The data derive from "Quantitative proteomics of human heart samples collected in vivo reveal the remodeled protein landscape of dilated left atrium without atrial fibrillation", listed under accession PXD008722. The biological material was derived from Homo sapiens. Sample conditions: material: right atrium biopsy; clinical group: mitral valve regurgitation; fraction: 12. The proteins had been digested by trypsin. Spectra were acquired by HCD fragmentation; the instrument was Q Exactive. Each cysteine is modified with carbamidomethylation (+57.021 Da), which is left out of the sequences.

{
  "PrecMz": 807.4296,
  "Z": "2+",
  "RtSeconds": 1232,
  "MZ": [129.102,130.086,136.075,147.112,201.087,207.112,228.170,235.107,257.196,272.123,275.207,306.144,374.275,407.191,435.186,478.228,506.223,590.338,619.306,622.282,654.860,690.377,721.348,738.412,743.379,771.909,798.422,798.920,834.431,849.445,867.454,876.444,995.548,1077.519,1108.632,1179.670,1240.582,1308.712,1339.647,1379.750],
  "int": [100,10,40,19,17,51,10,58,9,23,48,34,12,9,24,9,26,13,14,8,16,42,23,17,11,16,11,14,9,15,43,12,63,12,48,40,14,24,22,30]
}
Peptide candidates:
1. AYAEALKENSYVKK: confident
Modified residues: none | Theoretical neutral mass: 1612.8461 Da | Mass error: -0.9 ppm | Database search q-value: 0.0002 | Protein match: Tropomodulin-1 (TMOD1, P28289) | Protein positions: 215-228 | Taxon: Homo sapiens | Order not shown by the fragments: N9-S10
Explained peaks:
129.10 y1-H2O
130.09 y1-NH3
136.08 immonium Y
147.11 y1
201.09 AE internal
207.11 a2
228.17 VK internal
235.11 b2
257.20 y2-H2O
272.12 AEA internal
275.21 y2
306.14 b3
374.28 y3
407.19 a4
435.19 b4
478.23 a5
506.22 b5
590.34 y10^2+
619.31 b6
654.86 y11^2+
690.38 y12^2+
738.41 y6
771.91 y13^2+
798.42 parent-H2O^2+
798.92 parent-NH3^2+
849.45 y7-H2O
867.45 y7
876.44 b8
995.55 y8
1077.52 b10
1108.63 y9
1179.67 y10
1240.58 b11
1308.71 y11
1339.65 b12
1379.75 y12